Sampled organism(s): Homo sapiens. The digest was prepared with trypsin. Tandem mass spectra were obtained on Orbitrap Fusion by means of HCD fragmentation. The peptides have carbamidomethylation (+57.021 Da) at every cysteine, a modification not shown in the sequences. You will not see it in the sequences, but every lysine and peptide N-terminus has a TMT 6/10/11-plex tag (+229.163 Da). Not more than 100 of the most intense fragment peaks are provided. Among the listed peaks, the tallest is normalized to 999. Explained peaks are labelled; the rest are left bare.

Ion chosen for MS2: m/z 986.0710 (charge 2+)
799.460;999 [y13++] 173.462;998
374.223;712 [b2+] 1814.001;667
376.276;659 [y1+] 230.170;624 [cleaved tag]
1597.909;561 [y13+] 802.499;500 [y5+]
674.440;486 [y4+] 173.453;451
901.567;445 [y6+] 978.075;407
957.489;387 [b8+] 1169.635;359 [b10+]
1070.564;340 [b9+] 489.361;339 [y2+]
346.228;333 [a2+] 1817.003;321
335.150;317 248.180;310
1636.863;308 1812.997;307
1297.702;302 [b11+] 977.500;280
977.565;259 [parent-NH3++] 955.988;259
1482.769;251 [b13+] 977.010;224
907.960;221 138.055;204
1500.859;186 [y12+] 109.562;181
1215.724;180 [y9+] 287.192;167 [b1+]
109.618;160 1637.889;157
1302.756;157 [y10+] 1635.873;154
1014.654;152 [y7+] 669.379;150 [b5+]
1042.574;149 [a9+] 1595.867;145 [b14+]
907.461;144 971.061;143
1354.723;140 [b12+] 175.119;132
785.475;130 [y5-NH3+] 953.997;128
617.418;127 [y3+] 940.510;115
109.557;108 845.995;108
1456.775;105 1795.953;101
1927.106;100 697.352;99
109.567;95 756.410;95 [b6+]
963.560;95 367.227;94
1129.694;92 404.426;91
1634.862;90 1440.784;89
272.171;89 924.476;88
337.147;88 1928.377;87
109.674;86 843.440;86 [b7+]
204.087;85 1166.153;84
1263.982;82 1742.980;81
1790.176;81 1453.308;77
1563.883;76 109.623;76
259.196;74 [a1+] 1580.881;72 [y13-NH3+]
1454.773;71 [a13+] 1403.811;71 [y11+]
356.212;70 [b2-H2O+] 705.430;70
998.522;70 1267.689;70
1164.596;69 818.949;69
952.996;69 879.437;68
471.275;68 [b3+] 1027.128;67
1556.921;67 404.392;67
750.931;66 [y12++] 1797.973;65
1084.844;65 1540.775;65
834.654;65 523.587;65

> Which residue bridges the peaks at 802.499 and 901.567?
A residue mass of 99.068, that of valine (V), matches the observed gap of 99.068.

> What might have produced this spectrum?
GSPPTSSNIVQGQIK
Conf.: 99%

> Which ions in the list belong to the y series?
y1, y2, y3, y4, y5, y6, y7, y9, y10, y11, y12 and y13.